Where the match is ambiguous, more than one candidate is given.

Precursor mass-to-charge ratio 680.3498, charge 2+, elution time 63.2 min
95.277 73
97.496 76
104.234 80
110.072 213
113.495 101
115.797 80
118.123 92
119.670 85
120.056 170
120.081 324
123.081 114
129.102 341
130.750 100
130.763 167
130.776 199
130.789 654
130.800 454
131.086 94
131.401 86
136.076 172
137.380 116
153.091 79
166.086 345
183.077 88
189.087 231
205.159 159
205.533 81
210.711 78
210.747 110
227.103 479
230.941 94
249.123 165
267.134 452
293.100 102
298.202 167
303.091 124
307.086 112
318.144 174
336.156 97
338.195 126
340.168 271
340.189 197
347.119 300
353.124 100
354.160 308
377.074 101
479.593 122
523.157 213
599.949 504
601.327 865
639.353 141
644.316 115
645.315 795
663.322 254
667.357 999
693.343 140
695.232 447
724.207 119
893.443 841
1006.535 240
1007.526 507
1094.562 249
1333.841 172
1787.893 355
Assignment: TPRSPQPELSTF - 90%
PTMs: none
Theoretical neutral mass: 1358.6830 Da
Explained intensity: 28%
Protein match: PML-RARA-regulated adapter molecule 1 (PRAM1, Q96QH2)
Organism: Homo sapiens
Precursor neutral mass: 1358.685 Da
Peaks accounted for: 120.081 is Imm-F, 166.086 is y1, 249.123 is y2-H2O, 267.134 is y2, 336.156 is y3-H2O, 340.189 is internal PEL, 354.160 is y3, 639.353 is a6, 667.357 is b6, 693.343 is y6, 893.443 is b8, 1006.535 is b9

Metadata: The sample derives from Homo sapiens. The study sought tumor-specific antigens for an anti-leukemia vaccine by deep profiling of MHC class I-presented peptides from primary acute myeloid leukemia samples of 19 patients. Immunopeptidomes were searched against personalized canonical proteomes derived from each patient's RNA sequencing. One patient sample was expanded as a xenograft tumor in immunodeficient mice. Sample details: material: leukemic blasts; clinical group: acute myeloid leukemia; extract: MHC class I peptides. A protease was not used on the sample before the peptides were measured. Measured on Q Exactive HF.